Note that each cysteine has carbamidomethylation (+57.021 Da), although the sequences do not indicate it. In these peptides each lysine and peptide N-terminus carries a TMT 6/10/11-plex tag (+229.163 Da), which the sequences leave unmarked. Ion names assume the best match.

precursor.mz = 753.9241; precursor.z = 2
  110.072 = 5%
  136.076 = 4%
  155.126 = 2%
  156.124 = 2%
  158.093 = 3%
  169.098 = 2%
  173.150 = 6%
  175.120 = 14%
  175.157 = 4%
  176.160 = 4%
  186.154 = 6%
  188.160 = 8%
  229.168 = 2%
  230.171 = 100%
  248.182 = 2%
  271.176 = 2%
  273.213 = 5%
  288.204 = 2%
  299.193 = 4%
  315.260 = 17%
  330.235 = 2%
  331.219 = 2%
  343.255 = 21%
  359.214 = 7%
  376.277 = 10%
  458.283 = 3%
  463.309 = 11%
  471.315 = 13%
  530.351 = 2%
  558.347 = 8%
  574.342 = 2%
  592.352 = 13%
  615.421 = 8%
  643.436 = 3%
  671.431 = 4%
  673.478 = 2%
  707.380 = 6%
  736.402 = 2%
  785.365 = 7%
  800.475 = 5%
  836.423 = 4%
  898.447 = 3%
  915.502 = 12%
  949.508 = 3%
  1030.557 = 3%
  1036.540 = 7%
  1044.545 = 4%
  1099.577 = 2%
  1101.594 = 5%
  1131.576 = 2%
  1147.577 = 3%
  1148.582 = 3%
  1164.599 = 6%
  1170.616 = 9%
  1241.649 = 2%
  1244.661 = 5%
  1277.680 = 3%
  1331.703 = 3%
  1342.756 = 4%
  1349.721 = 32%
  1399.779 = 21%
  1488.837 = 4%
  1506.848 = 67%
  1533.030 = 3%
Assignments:
230.17 cleaved tag
315.26 a1
343.26 b1
376.28 y1
463.31 y2
471.32 b2
530.35 a3
558.35 b3
574.34 y3-H2O
592.35 y3
643.44 a4
671.43 b4
707.38 y4
800.48 b5
836.42 y5
915.50 b6
949.51 y6
1036.54 y7
1044.55 b7
1131.58 b8
1147.58 y8-NH3
1148.58 y8-NH3 isotope
1164.60 y8
1506.85 prec
Rank 1: IQSLEDESK (confidence 99%)
Modified residues: only the fixed ones
Monoisotopic mass: 1505.8343 Da
Mass error: -0.4 ppm
Explained intensity: 61%
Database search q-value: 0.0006
Order taken from the database: none

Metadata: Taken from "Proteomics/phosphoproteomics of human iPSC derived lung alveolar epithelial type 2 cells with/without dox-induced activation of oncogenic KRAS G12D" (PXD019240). Sampled organism(s): Homo sapiens. Recorded for this sample: strain: iPSC line with NKX2-1 GFP and SFTPC tdTomato reporters; material: iPSC-derived alveolar epithelial type 2 cells; genotype: doxycycline-inducible KRAS G12D in AAVS1; extract: whole proteome; tmt mix: doxycycline vs vehicle. Proteins were digested with trypsin. The instrument in this experiment was Q Exactive HF-X. Fragments with a clear isotope pattern were recalculated as singly charged ions.